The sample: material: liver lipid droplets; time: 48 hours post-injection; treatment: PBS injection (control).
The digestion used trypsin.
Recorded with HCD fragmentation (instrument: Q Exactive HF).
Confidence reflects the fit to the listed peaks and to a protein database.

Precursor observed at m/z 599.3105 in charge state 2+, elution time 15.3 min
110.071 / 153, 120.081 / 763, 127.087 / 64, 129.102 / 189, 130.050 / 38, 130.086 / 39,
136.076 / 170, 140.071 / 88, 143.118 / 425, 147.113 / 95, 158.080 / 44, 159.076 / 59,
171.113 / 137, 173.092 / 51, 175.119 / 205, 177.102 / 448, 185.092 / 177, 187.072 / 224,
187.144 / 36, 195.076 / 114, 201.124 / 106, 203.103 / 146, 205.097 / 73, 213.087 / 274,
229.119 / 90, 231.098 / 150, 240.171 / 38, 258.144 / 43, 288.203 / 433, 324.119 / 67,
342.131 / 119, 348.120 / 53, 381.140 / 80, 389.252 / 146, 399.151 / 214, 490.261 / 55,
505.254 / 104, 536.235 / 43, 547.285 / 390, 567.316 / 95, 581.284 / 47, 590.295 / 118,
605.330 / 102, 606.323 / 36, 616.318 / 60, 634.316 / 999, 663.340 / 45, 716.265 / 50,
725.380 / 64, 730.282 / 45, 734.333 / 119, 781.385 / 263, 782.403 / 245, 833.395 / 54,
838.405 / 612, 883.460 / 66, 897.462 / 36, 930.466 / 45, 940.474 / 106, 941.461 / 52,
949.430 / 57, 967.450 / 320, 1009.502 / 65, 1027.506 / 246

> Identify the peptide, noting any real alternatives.
GISGTGGTSYGLK (high)

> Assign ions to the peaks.
ion	m/z
y1+ +K	147.113
y5+	567.316
y7+ +GT	725.380
y8+ +G	782.403
y9+ +T	883.460
y10+ +G	940.474
y11+ +S	1027.506
b2+ +GI	171.113
b3+ +S	258.144
y1-H2O+	129.102
y1-NH3+	130.086
y11-H2O+	1009.502
y11-H2O++	505.254
a2+	143.118
imm(Y)	136.076
Likely co-fragmented peptide: ETEGFSGSDLR, charge 2, m/z 599.27; its peaks: y1+ 175.119, b2+ 231.098, y2+ 288.203, y4+ 490.261, y5+ 547.285, y6+ 634.316, y7+ 781.385, y8+ 838.405, y9+ 967.450